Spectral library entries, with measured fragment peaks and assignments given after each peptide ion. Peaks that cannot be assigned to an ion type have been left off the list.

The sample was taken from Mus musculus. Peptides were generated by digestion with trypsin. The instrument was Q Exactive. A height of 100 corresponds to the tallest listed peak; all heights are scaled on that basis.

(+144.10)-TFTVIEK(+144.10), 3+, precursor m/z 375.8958
102.055,4.3 [imm. E]
120.081,16.8 [imm. F]
145.108,23.1 [cleaved tag]
185.165,3.9 [internal-VI-CO]
213.160,3.3 [internal-VI]
218.162,16.7 [a1]
246.157,32.6 [b1]
291.215,83.4 [y1]
365.231,6.3 [a2]
393.225,21.9 [b2]
402.247,54.4 [y2-H2O]
420.258,68.0 [y2]
466.279,9.5 [a3]
476.263,100.0 [b3-H2O]
494.274,20.8 [b3]
533.342,20.8 [y3]
575.331,7.5 [b4-H2O]
Estimated probability: 99%

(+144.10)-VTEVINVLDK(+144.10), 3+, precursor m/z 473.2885
145.108,52.6 [cleaved tag]
244.177,8.3 [b1]
291.214,100.0 [y1]
345.224,8.5 [b2]
388.232,9.1 [y2-H2O]
406.241,34.4 [y2]
519.325,28.5 [y3]
545.341,10.8 [a4]
573.337,59.9 [b4]
686.413,22.7 [b5]
800.463,6.9 [b6]
Estimated probability: 99%

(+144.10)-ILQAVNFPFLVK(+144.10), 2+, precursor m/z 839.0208
120.081,26.1 [imm. F]
145.108,68.9 [cleaved tag]
217.133,23.4 [internal-FP-CO]
230.198,22.7 [a1]
245.128,40.6 [internal-FP]
258.192,45.4 [b1]
285.154,8.2 [internal-AVN]
291.215,100.0 [y1]
358.213,35.7 [internal-PFL]
361.187,8.3 [internal-VNF]
371.277,29.8 [b2]
390.283,75.0 [y2]
471.341,16.1 [a3]
499.335,87.0 [b3]
503.369,32.8 [y3]
570.375,74.0 [b4]
669.442,17.1 [b5]
747.489,87.3 [y5]
783.485,30.0 [b6]
894.558,24.0 [y6]
1008.602,16.6 [y7]
Estimated probability: 99%

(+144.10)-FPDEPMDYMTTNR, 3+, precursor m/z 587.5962
120.081,16.9 [imm. F]
136.076,100.0 [imm. Y]
145.109,29.7 [cleaved tag]
175.119,24.5 [y1]
264.183,7.3 [a1]
272.134,9.0 [y2-NH3]
289.162,7.2 [y2]
292.178,30.3 [b1]
342.129,16.8 [internal-PDE]
344.127,24.4 [internal-PMD]
390.209,13.7 [y3]
491.257,64.6 [y4]
504.258,49.5 [b3]
622.298,48.6 [y5]
633.300,96.8 [b4]
685.249,9.1 [internal-PDEPMD]
785.361,37.2 [y6]
900.387,38.4 [y7]
976.420,22.4 [b7]
1031.430,8.0 [y8]
Estimated probability: 99%

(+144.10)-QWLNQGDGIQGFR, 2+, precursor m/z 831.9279
120.080,11.8 [imm. F]
145.108,61.8 [cleaved tag]
158.092,21.6 [y1-NH3]
175.119,66.6 [y1]
245.172,24.3 [a1]
273.168,72.1 [b1]
379.207,13.1 [y3]
459.248,15.6 [b2]
490.243,9.6 [y4-NH3]
677.373,100.0 [y6]
792.400,12.2 [y7]
823.412,10.5 [p-NH3²⁺]
849.424,12.1 [y8]
977.484,13.6 [y9]
1091.522,37.5 [y10]
1204.603,20.9 [y11]
1390.677,23.7 [y12]
Estimated probability: 99%

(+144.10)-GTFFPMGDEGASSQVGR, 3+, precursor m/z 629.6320
102.055,6.0 [imm. E]
120.081,14.6 [imm. F]
175.119,12.9 [y1]
201.106,7.8 [internal-PM-CO]
216.098,5.8 [internal-SQ]
229.100,5.5 [internal-PM]
232.140,13.1 [y2]
245.077,5.6 [internal-DE]
302.098,4.8 [internal-GDE]
303.178,10.6 [b2]
331.208,10.2 [y3]
401.149,20.2 [internal-PMGD]
422.252,20.1 [a3]
432.235,5.5 [b3-H2O]
450.247,56.6 [b3]
459.267,7.6 [y4]
546.299,20.0 [y5]
569.320,40.3 [a4]
597.315,100.0 [b4]
633.331,46.0 [y6]
704.368,15.2 [y7]
761.390,50.4 [y8]
825.409,6.0 [b6]
872.421,7.4 [y9-H2O]
890.432,13.7 [y9]
997.458,7.9 [b8]
1005.459,5.0 [y10]
1062.481,19.5 [y11]
1193.522,4.8 [y12]
Estimated probability: 99%